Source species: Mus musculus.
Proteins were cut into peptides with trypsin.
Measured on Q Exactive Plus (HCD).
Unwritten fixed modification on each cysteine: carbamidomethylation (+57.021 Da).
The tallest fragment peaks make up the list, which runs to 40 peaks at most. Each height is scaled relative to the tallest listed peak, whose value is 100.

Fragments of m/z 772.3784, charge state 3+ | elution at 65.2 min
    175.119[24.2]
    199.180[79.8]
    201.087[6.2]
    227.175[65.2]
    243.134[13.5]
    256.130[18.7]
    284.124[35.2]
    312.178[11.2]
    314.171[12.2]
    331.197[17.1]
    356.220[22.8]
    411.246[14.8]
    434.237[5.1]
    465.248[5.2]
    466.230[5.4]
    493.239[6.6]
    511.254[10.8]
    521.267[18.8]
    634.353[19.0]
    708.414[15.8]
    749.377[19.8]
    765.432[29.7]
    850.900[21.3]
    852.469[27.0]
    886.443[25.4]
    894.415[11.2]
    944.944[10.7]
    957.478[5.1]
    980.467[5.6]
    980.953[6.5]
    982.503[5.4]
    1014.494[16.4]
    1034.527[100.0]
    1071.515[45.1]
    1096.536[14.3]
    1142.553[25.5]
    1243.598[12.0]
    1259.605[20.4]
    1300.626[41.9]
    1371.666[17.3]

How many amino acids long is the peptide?
The peptide has 26 residues.

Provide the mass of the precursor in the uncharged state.
It comes to 2314.113 Da, via (m/z − 1.00728) × 3.

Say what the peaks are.
175.119 y1 +R | 434.237 y4 +STA | 521.267 y5 +S | 634.353 y6 +L | 749.377 y7 +D | 886.443 y8 +H | 957.478 y9 +A | 1014.494 y10 +G | 1071.515 y11 +G | 1142.553 y12 +A | 1243.598 y13 +T | 1300.626 y14 +G | 1371.666 y15 +A | 850.900 y20^2 | 894.415 y21^2 +S | 944.944 y22^2 +T | 980.467 y23^2 +A | 227.175 b2 +LL | 356.220 b3 +E | 199.180 a2 | 201.087 int(EA) | 243.134 int(LE) | 314.171 int(LEA)

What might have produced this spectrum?
- LLEATSGSGGAAGTAGGAHDLSSTAR (confidence 0.99)

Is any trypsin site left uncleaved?
There are none.

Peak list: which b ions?
b2 and b3.